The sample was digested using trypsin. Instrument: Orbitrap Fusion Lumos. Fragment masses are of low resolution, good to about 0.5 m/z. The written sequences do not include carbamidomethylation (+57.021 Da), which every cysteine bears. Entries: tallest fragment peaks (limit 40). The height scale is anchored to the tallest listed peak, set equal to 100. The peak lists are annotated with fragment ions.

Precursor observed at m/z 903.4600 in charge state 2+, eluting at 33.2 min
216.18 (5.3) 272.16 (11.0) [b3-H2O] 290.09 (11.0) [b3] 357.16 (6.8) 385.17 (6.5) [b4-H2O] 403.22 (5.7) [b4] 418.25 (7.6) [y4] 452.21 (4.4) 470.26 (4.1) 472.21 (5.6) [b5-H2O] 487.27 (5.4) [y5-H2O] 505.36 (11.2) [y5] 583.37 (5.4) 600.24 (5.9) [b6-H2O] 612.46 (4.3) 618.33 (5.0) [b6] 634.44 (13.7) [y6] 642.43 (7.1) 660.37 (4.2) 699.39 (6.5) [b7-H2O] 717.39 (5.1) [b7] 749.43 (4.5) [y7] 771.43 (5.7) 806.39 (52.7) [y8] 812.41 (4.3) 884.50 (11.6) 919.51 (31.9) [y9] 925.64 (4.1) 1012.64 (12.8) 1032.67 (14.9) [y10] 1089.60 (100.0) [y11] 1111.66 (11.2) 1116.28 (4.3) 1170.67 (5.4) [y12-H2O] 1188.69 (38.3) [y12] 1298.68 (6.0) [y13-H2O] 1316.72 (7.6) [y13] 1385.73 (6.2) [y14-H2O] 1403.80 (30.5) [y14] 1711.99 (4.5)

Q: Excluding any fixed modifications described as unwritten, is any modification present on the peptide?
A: No, none to report.

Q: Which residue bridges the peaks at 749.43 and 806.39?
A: The two peaks differ by 56.96; this matches glycine (G), residue mass 57.02.

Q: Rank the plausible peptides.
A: {"SDSISQVGLLGDESGTIK": 0.99}

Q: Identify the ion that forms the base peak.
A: Ion y11 is the peak at m/z 1089.60: the last 11 residues (GLLGDESGTIK), charge 1+.

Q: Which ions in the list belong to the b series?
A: b3, b4, b6 and b7.